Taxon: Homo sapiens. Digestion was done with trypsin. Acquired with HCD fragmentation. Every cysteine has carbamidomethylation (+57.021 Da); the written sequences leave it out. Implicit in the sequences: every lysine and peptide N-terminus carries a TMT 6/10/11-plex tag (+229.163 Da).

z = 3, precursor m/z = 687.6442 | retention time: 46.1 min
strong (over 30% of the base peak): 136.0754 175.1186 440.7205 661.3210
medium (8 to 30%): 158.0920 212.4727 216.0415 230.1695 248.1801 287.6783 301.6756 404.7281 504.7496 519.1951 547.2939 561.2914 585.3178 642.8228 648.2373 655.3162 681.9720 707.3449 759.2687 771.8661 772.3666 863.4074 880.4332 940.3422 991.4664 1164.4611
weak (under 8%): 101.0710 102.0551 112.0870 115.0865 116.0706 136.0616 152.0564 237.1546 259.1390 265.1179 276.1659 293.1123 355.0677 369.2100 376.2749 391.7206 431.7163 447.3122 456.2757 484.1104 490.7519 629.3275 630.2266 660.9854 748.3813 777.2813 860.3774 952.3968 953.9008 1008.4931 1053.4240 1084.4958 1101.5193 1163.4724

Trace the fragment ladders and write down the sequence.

Precursor m/z 687.6442 at 3+ works out to 2059.911 Da neutral mass.

Starting from water plus a proton (19.018), the y series reads from the C-terminus:
y1 175.1186: +156.1008 = R
y2 276.1659: +101.0473 = T
y3 519.1951: +243.0292 = Y(+79.97)
y4 648.2373: +129.0422 = E
y5 777.2813: +129.0440 = E
y6 940.3422: +163.0609 = Y
y7 1053.4240: +113.0818 = L/I
MH+ - last y ion: 1007.49 = a gap, left open

The b ions, taken from the N-terminus, build up from a proton (1.007):
b? 880.4332: +879.4259 = a gap, left open
b? 1008.4931: +128.0599 = Q

Partial sequence: [879.4259]QLYEEY(ph)TR. I and L are not distinguished.

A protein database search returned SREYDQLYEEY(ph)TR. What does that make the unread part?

879.4259 = (tmt)-SREYD (calculated 879.429)
The peptide's calculated mass is 2059.909 Da.

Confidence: near certain, 99%
Annotation:
imm(Q): 101.0710
imm(E): 102.0551
imm(R-17): 112.0870
imm(Y): 136.0754
y1-17: 158.0920
y1: 175.1186
imm(Y(ph)): 216.0415
cleaved tag: 230.1695
b2^2: 237.1546
y2-17: 259.1390
EY-28 internal: 265.1179
y2: 276.1659
EY internal: 293.1123
b3^2: 301.6756
b5-18^2: 431.7163
b5^2: 440.7205
b2-17: 456.2757
b6^2: 504.7496
y3: 519.1951
b7^2: 561.2914
b3-17: 585.3178
y4-18: 630.2266
b8^2: 642.8228
y4: 648.2373
prec-17^3: 681.9720
b9^2: 707.3449
b4-17: 748.3813
y5-18: 759.2687
b10^2: 771.8661
y5: 777.2813
b5-17: 863.4074
b5: 880.4332
y6: 940.3422
b6-17: 991.4664
b6: 1008.4931
y7: 1053.4240
y8-18: 1163.4724
y8-17: 1164.4611